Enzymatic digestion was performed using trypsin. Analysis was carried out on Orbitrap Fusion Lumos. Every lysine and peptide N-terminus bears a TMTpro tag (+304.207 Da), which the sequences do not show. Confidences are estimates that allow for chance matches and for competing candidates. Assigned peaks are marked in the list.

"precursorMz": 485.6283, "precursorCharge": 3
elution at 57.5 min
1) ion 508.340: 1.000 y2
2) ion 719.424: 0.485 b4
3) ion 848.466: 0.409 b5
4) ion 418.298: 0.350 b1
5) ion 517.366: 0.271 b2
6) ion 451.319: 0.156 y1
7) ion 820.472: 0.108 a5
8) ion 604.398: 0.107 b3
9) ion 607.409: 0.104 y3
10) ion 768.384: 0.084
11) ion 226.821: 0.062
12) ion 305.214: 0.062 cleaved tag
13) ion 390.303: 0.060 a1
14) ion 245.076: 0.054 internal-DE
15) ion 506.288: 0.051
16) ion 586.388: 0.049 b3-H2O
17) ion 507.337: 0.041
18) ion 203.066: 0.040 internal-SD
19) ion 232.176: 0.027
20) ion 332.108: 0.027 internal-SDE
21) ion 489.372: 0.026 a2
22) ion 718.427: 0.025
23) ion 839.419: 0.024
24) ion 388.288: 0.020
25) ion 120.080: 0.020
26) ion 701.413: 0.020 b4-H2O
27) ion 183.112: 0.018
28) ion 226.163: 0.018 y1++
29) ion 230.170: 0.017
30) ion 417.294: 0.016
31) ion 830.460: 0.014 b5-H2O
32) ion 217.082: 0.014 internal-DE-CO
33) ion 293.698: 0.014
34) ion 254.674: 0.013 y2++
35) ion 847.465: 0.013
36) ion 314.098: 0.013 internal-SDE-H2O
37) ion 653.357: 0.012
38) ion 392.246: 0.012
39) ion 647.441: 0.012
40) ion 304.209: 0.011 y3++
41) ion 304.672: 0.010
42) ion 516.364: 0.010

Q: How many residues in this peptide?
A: 8 residues in total.

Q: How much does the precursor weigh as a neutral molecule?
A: Multiplying (m/z − 1.00728) by 3 gives a neutral mass of 1453.863 Da.

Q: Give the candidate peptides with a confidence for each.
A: LVSDEVGK
Assignment confidence: confident
Competing matches: none

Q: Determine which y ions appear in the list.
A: y1, y2 and y3.

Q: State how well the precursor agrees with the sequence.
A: Calculated m/z: 485.6285; error: -0.5 ppm.